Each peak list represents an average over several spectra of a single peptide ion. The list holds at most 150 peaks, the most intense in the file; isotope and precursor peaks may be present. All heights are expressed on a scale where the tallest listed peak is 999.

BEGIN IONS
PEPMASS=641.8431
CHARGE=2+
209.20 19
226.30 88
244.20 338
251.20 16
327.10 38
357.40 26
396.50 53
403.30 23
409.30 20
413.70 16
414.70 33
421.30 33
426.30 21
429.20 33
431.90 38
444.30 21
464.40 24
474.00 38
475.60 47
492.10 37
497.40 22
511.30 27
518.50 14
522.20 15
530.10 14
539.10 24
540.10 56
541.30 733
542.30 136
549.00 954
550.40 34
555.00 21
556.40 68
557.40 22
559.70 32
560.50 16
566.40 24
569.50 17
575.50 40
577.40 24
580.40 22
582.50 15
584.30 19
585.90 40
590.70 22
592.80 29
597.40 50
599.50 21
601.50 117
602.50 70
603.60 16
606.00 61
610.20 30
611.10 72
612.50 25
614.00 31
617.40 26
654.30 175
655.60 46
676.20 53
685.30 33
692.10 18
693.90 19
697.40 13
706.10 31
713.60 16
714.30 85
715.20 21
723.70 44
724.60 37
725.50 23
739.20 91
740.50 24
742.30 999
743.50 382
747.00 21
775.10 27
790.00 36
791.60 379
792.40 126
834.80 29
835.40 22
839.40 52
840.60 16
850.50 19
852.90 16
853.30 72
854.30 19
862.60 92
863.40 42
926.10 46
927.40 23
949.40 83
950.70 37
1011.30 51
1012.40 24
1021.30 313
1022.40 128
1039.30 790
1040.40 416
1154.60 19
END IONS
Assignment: ADFSAHIPSIPK 99%
Chemical formula: C59H91N15O17
Explained intensity: 63%
Source protein: Probable UTP--glucose-1-phosphate uridylyltransferase (fyu1, P78811)
Location: 438-449
Order not fixed by the main ion series: A1-D2, P11-K12
Peak annotations: 742.30 = b7, 549.00 = y10^2, 1039.30 = b10, 541.30 = y5, 1040.40 = b10 M+1, 791.60 = y7, 244.20 = y2, 654.30 = y6, 542.30 = y5 M+1, 792.40 = y7 M+1, 862.60 = y8, 226.30 = y2-H2O, 714.30 = a7, 949.40 = y9, 839.40 = b8, 863.40 = y8 M+1, 492.10 = b5, 421.30 = b4, 357.40 = y3, 426.30 = y4-H2O, 444.30 = y4, 840.60 = b8 M+1

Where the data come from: The sample is from Schizosaccharomyces pombe. Tandem mass spectra were obtained by CID. Low-resolution MS/MS; allow 0.5 m/z on fragment masses.